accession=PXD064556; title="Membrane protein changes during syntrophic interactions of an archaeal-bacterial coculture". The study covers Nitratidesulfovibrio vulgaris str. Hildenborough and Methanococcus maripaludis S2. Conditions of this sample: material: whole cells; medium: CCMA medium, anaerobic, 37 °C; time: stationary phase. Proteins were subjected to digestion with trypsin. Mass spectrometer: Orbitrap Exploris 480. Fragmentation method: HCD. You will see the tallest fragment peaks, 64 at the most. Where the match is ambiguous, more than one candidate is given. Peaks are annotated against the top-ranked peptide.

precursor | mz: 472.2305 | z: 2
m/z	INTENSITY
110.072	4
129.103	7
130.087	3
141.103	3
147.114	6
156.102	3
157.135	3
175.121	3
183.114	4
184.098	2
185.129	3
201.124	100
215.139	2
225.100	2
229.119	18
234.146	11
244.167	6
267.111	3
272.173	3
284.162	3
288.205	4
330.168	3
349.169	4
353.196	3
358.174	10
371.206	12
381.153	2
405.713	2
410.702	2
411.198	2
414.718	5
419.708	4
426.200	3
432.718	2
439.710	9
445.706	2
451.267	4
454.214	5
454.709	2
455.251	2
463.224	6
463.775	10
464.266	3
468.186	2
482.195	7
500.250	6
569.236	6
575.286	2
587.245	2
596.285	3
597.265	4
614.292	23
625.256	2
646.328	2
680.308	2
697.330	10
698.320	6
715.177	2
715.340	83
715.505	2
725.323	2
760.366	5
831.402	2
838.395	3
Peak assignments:
mz,ion
147.114,y1 +K
234.146,y2 +S
371.206,y3 +H
500.250,y4 +E
614.292,y5 +N
715.340,y6 +T
358.174,y6^2+
414.718,y7^2+ +L
229.119,b2 +DL
330.168,b3 +T
129.103,y1-H2O
130.087,y1-NH3
353.196,y3-H2O
596.285,y5-H2O
597.265,y5-NH3
697.330,y6-H2O
698.320,y6-NH3
349.169,y6-H2O^2+
405.713,y7-H2O^2+
426.200,b4-H2O
201.124,a2
463.224,p-H2O^2+
215.139,int. LT
225.100,int. HS
267.111,int. EH
381.153,int. NEH
468.186,int. NEHS
110.072,Imm-H
Potential peptides:
* DLTNEHSK | 0.99
Modified residues: none; Monoisotopic mass: 942.4407 Da; Share of listed intensity explained: 74%; Bonds covered: 7 of 7; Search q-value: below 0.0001; Source protein: Small ribosomal subunit protein eS1 (rps3ae, Q6LZG0); Residues: 60-67; Protein's organism: Methanococcus maripaludis; Observed mass: 942.446 Da